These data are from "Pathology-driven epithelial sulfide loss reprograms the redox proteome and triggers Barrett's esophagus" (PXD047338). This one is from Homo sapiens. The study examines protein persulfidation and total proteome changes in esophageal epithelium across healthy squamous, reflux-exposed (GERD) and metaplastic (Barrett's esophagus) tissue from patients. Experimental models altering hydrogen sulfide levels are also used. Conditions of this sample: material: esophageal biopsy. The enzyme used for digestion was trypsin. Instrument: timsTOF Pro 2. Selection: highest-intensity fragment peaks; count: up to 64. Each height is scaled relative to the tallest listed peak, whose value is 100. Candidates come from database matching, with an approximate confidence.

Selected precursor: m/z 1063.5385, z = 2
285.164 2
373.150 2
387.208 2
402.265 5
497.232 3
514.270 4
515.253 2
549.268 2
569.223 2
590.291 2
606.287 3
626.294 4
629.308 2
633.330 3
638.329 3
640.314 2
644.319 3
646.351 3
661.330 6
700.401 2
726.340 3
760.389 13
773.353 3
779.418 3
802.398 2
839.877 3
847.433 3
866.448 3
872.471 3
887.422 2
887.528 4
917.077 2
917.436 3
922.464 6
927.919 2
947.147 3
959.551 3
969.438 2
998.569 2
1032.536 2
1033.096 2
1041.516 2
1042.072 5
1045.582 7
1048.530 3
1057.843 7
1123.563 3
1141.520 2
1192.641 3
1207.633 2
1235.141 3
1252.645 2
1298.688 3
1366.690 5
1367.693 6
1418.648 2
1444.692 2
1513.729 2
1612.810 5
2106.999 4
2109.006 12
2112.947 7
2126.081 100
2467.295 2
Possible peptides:
1. NAVTQFVSSM[+15.9949]SASADVLALAK - highly likely
Mods: oxidation on M10
Chemical formula: C91H152N24O32S
Theoretical neutral mass: 2125.0725 Da
Share of listed intensity explained: 53%
Cleavages seen: 8 of 20
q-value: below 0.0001
Precursor neutral mass: 2125.062 Da
Stretches of unproven order: N1-Q5, S11-A12, S13-L17, A18-K21
Interpreted peaks:
402.265  y4+
887.528  y9+
1045.582  y11+
1192.641  y12+
1366.690  y14+
1612.810  y16+
514.270  b5+
661.330  b6+
760.389  b7+
847.433  b8+
497.232  b5-NH3+
917.436  b9-NH3+
2126.081  precursor+
1367.693  y14+ isotope